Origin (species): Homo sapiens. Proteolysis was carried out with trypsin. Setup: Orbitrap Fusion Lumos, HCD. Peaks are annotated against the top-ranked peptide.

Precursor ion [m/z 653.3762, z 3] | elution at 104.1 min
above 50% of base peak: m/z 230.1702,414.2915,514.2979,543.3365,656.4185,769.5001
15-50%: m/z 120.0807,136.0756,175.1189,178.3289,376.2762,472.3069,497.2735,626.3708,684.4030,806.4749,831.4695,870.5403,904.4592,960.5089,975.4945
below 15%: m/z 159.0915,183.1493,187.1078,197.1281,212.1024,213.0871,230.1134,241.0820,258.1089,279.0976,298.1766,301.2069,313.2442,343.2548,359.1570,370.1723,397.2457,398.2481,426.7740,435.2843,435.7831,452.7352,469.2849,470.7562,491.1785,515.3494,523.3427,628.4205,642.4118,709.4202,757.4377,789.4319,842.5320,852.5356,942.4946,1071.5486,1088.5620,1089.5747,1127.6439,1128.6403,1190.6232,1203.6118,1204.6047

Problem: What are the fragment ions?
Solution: 175.1189 = y1, 514.2979 = y4, 684.4030 = y6, 831.4695 = y7, 960.5089 = y8, 1088.5620 = y9, 301.2069 = b1, 414.2915 = b2, 543.3365 = b3, 656.4185 = b4, 769.5001 = b5, 870.5403 = b6, 1127.6439 = b8, 497.2735 = y4-NH3, 942.4946 = y8-H2O, 1071.5486 = y9-NH3, 852.5356 = b6-H2O, 628.4205 = a4, 212.1024 = TQ-H2O internal, 230.1134 = TQ internal, 258.1089 = QE internal, 359.1570 = TQE internal, 120.0807 = imm F, 230.1702 = whole tag, 1089.5747 = y9 iso1, 1128.6403 = b8 iso1

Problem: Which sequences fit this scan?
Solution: [+229.1629]-ALELLTQEFGIPIER [99%]

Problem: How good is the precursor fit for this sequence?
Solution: The error is -1.0 ppm, given a calculated m/z of 653.3768.

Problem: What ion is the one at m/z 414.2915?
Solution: The ion b2 gives the peak at m/z 414.2915; it corresponds to the first 2 residues (AL), charge 1+.

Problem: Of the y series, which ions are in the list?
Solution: y1, y4, y6, y7, y8 and y9.